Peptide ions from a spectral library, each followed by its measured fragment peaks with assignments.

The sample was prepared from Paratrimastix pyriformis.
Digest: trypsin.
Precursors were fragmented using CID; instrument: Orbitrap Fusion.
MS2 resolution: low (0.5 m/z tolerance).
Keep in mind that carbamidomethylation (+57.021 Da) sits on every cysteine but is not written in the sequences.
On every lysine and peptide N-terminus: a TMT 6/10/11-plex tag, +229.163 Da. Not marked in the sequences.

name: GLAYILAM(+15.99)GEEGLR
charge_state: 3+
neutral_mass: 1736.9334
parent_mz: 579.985
MZ: [531.8, 466.3, 660.3, 568.5, 774.3, 430.7, 689.2, 747.6, 345.3, 539.8, 560.3, 717.8, 860.6, 791.3, 439.8, 807.3, 603.3, 474.2, 931.7, 634.4, 862.2, 288.4, 558.6, 878.3, 374.2, 175.3, 431.8, 782.3, 625.0, 404.3, 496.4, 661.5, 725.9, 632.8, 531.0, 552.8, 467.0, 396.2, 488.2, 571.2, 991.4, 532.7, 775.3, 316.2, 486.3, 642.3, 808.3, 566.9, 471.3, 561.8, 626.2, 792.6, 704.0, 863.1, 653.4, 569.5, 879.4, 487.2, 465.1, 604.2, 976.1, 720.1, 400.1, 643.5, 475.3, 527.0, 547.9, 559.7, 564.3, 972.4, 624.1, 690.3, 975.5, 376.4, 775.9, 373.2, 765.3, 391.8, 725.1, 544.0, 691.0, 530.1, 563.3, 447.2, 573.8, 723.5, 816.9, 1062.6, 318.1, 481.3, 635.3, 302.3, 423.1, 726.8, 1078.5, 692.6, 502.0, 859.2, 717.2, 570.5]
ab: [100, 94, 88, 47, 46, 45, 36, 30, 27, 25, 24, 23, 19, 18, 18, 15, 14, 14, 14, 13, 13, 12, 12, 11, 10, 10, 10, 10, 9, 9, 9, 8, 8, 7, 6, 6, 5, 5, 5, 4, 4, 4, 3, 3, 3, 2, 2, 2, 2, 2, 2, 2, 2, 2, 2, 2, 2, 2, 2, 2, 2, 2, 2, 2, 2, 2, 2, 2, 2, 2, 2, 2, 2, 1, 1, 1, 1, 1, 1, 1, 1, 1, 1, 1, 1, 1, 1, 1, 1, 1, 1, 1, 1, 1, 1, 1, 1, 1, 1, 1]
annotation: [null, "b7^2", "y6", "b9^2", null, "y8-H2O^2 or b6^2", null, "b5", "y3", "b8^2", null, null, "b6", null, "y8^2", "y7", "y5", "y4", "b7", "b4 or y11^2", null, "y2", null, "y8", null, "y1", null, "b13^2", null, "y7^2", "y9^2", "y6+i", "b12^2", "b10^2", "b8-H2O^2", "y10^2", null, null, null, null, "y9", null, null, null, null, "y6-H2O", "y7+i", null, "b3", null, null, null, null, null, null, null, "y8+i", null, null, "y5+i", null, null, null, null, "y4+i", null, null, null, null, null, null, null, null, null, null, null, null, null, null, null, null, null, null, null, null, null, null, null, null, null, null, null, null, null, null, null, null, null, null, null]
Probability: 99%

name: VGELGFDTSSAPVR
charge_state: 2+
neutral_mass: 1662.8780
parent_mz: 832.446
MZ: [717.4, 948.4, 947.5, 718.4, 1336.8, 823.8, 515.3, 1509.9, 1294.8, 1150.7, 1037.6, 1335.8, 854.8, 1149.7, 628.3, 516.3, 855.6, 1510.9, 685.3, 810.8, 329.3, 1508.0, 1036.6, 815.2, 1276.8, 1508.9, 1293.8, 686.4, 801.1, 933.3, 804.2, 1435.9, 629.5, 354.3, 824.7, 811.8, 301.3, 1490.8, 715.1, 818.2, 600.3, 805.5, 949.2, 386.4, 802.0, 487.3, 1506.9, 371.3, 719.4, 1491.8, 524.9, 488.1, 760.7, 1279.6, 1223.7, 661.3, 820.8, 602.0, 616.1, 1151.6, 1205.6, 1048.6, 617.2, 1070.0, 950.1, 1492.8, 821.7, 980.4, 330.2, 809.8, 904.6, 808.0, 1136.0, 754.4, 974.6, 774.4, 946.6, 601.1, 823.1, 1222.7, 989.0, 1435.0, 514.3, 1060.4, 1338.1, 850.2, 773.5, 529.2, 425.2, 732.3, 1265.8, 736.3, 716.3, 808.8, 789.4, 800.2, 731.5, 785.1, 817.3, 693.2]
ab: [100, 83, 75, 69, 51, 48, 46, 39, 37, 35, 25, 23, 19, 18, 18, 17, 17, 17, 16, 15, 15, 14, 14, 13, 13, 13, 13, 12, 12, 12, 12, 12, 11, 10, 10, 9, 9, 9, 9, 8, 8, 8, 8, 7, 7, 7, 6, 6, 6, 6, 6, 6, 6, 6, 6, 5, 5, 5, 5, 5, 5, 5, 5, 5, 4, 4, 4, 4, 4, 4, 4, 4, 4, 4, 4, 4, 4, 4, 4, 4, 4, 4, 4, 3, 3, 3, 3, 3, 3, 3, 3, 3, 3, 3, 3, 3, 3, 3, 3, 3]
annotation: ["y7", null, "b7", null, null, "parent-H2O^2", "b3", null, null, null, null, "y13", null, "y11", "b4", "b3+i", null, null, "b5", null, "b1", null, "y10", null, null, null, "b11", null, null, null, null, null, null, "y3-NH3", null, null, "a1", null, null, null, "a4", null, null, "b2", null, "a3", null, "y3", null, null, null, null, null, null, null, null, null, null, null, null, null, "b8", null, null, null, null, null, null, null, null, null, null, null, null, null, null, null, null, null, "b10", null, null, null, null, null, null, null, "y5", "y4-NH3", null, null, null, null, null, null, null, null, null, null, null]
Probability: 99%